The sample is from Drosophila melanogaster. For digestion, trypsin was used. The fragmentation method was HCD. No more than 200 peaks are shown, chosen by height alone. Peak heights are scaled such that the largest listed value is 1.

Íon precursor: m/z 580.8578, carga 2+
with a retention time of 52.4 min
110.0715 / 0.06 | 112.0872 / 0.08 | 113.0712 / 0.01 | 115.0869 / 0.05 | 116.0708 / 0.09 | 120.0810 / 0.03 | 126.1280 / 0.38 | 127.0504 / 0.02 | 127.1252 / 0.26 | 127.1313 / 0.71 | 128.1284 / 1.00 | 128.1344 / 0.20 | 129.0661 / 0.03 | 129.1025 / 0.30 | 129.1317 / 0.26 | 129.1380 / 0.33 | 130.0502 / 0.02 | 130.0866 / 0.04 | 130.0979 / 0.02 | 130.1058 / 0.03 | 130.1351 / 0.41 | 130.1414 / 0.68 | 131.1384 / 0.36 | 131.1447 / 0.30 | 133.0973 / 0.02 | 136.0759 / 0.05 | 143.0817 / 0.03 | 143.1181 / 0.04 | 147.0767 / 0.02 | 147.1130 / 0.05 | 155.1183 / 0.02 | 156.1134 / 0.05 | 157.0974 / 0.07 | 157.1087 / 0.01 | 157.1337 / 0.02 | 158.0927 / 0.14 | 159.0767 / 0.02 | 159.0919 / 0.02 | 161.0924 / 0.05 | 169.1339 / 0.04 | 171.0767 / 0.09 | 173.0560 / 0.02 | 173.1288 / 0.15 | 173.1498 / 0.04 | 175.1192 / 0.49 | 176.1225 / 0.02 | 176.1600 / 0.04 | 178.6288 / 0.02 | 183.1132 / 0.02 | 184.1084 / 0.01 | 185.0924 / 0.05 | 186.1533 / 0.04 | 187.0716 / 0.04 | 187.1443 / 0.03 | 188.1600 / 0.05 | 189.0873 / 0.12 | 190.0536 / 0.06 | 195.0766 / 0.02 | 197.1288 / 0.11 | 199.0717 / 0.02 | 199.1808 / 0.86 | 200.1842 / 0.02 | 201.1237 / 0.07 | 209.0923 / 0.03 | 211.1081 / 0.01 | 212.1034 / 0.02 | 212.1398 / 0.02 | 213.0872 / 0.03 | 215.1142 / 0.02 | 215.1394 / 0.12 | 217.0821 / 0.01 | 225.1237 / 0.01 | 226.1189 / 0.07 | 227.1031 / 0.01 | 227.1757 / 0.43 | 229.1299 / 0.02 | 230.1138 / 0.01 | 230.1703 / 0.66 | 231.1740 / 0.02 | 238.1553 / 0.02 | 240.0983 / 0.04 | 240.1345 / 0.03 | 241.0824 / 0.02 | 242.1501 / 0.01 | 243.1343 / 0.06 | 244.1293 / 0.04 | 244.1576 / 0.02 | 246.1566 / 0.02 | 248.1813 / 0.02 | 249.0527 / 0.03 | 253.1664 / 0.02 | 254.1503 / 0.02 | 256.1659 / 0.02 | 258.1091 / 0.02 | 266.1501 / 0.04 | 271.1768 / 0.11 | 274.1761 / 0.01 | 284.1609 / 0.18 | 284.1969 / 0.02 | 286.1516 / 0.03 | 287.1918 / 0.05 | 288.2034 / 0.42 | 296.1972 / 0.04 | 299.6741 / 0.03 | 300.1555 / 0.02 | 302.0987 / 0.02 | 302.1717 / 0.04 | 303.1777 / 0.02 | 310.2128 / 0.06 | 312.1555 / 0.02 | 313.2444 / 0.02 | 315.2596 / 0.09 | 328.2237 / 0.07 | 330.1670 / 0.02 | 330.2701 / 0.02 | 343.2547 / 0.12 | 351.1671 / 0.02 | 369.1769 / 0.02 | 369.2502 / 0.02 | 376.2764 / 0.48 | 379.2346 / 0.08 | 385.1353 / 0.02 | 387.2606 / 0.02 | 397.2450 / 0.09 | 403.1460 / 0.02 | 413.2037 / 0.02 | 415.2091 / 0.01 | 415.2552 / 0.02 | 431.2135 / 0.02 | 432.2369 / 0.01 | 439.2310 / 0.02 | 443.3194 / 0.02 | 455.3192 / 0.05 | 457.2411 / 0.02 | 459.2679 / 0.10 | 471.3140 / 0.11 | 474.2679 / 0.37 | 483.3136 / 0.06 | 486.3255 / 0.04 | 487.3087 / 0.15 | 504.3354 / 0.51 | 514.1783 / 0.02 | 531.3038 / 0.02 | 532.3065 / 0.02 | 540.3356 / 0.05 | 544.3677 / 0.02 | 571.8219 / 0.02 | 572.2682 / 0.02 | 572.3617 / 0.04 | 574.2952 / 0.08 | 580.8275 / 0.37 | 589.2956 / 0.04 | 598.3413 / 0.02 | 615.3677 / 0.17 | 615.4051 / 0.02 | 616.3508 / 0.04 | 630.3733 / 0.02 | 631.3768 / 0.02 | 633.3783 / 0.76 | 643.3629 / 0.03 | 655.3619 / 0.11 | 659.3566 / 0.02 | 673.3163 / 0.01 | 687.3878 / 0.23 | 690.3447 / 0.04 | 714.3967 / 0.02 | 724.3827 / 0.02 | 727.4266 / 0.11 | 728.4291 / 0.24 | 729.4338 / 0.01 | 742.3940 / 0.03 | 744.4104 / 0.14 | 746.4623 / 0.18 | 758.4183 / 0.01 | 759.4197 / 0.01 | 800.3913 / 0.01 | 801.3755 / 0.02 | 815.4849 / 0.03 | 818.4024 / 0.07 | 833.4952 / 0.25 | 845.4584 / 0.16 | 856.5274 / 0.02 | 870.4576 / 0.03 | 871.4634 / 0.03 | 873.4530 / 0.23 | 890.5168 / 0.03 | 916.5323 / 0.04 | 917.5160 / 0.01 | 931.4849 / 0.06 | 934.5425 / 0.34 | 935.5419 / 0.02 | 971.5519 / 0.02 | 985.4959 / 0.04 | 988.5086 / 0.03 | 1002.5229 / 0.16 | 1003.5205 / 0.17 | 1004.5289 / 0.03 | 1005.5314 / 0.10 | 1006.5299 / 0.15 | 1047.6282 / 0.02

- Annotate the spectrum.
  126.1280 is reporter ion | 127.1252 is reporter ion | 127.1313 is reporter ion | 128.1284 is reporter ion | 128.1344 is reporter ion | 129.1317 is reporter ion | 129.1380 is reporter ion | 130.1351 is reporter ion | 130.1414 is reporter ion | 131.1384 is reporter ion | 131.1447 is reporter ion | 199.1808 is a2+ | 200.1842 is a2+ M+1 | 227.1757 is b2+ | 230.1703 is cleaved tag | 231.1740 is cleaved tag M+1 | 284.1609 is internal-ITS-H2O | 302.1717 is internal-ITS | 303.1777 is internal-ITS M+1 | 310.2128 is b3-H2O+ | 312.1555 is internal-SIE-H2O | 328.2237 is b3+ | 330.1670 is internal-SIE | 376.2764 is y1+ | 387.2606 is a4+ | 397.2450 is b4-H2O+ | 415.2552 is b4+ | 431.2135 is internal-TSIE | 486.3255 is y2-H2O+ | 487.3087 is y2-NH3+ | 504.3354 is y2+ | 615.3677 is y3-H2O+ | 616.3508 is y3-NH3+ | 633.3783 is y3+ | 746.4623 is y4+ | 815.4849 is y5-H2O+ | 833.4952 is y5+ | 916.5323 is y6-H2O+ | 917.5160 is y6-NH3+ | 934.5425 is y6+ | 935.5419 is y6+ M+1 | 1047.6282 is y7+

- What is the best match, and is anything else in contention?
  IITSIEQK[+229.1629]
Estimated probability: 99%
Other contenders: none in contention